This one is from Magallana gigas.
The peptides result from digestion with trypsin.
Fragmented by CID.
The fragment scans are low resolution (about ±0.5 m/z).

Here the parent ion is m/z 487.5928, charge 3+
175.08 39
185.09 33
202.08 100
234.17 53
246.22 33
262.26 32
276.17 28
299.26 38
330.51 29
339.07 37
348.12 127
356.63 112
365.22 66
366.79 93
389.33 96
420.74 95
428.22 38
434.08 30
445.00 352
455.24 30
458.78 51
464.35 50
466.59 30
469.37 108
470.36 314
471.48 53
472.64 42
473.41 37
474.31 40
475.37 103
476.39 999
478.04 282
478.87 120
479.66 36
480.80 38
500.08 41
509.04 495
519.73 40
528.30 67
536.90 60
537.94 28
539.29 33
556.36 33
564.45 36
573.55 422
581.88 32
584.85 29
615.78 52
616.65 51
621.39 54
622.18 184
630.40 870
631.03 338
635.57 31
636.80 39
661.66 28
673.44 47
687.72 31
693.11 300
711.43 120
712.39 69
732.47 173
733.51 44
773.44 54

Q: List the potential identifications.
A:
1. SNNEQRPFVLTR, very strong

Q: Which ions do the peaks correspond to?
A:
175.08 y1+
202.08 b2+
276.17 y2+
356.63 b6-H2O++ or b6-NH3++
366.79 y6++
389.33 y3+
420.74 y10+++
445.00 y7++
509.04 y8++
573.55 y9++
630.40 y10++
711.43 b6-H2O+
712.39 b6-H2O+ iso1
732.47 y6+
733.51 y6+ iso1

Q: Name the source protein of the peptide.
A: Neutral alpha-glucosidase AB (CGI_10028648, K1RB91), residues 582 to 593 (shared; other genes: 1).

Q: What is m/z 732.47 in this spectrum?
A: Peak at m/z 732.47, assigned y6+: the last 6 residues (PFVLTR), charge 1+.

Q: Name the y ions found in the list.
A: y1, y2, y3, y6, y7, y8, y9 and y10.